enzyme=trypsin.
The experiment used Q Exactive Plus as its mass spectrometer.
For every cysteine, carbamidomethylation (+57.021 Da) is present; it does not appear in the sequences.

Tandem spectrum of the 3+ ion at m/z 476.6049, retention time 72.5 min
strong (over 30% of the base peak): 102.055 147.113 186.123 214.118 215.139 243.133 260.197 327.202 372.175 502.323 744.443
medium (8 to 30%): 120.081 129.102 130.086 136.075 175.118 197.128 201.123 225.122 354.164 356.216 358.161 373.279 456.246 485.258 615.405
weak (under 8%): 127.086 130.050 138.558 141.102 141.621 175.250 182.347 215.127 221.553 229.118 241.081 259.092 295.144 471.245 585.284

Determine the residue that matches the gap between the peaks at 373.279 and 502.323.
Taking the difference yields 129.044, in agreement with glutamate (E), residue mass 129.043.

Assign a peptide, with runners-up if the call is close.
{"NVLEEVEIEIIK": "99%"}

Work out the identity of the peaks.
147.11 y1
260.20 y2
373.28 y3
502.32 y4
615.41 y5
744.44 y6
214.12 b2
327.20 b3
456.25 b4
585.28 b5
129.10 y1-H2O
130.09 y1-NH3
186.12 a2
201.12 EV-CO internal
215.14 LE-CO internal
225.12 LE-H2O internal
229.12 EV internal
241.08 EE-H2O internal
243.13 LE internal
259.09 EE internal
354.16 LEE-H2O internal
356.22 IEI internal
358.16 EEV internal
372.18 LEE internal
471.25 VLEE internal
485.26 EIEI internal
102.06 immonium E

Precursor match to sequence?
That is an error of +0.7 ppm, since the calculated m/z is 476.6046.

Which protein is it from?
V-type proton ATPase subunit (PHATR_21030, B5Y3H8), residues 193 to 204.